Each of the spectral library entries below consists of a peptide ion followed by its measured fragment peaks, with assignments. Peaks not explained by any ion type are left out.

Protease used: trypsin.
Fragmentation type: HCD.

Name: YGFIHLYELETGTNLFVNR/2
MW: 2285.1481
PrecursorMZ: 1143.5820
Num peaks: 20
110.070 201 immonium H
120.079 189 immonium F
175.118 139 y1+
368.161 344 b3+
590.302 305 a5+
618.305 502 b5+
703.389 183 a6+
731.378 540 b6+
894.451 283 b7+
903.450 200 y15++
903.958 289 y15++ iso1
920.498 173 y8+
1021.537 340 y9+
1023.504 214 b8+
1150.587 296 y10+
1263.666 406 y11+
1265.628 211 b10+
1392.698 442 y12+
1555.770 999 y13+
1668.850 506 y14+
Est. probability: 99%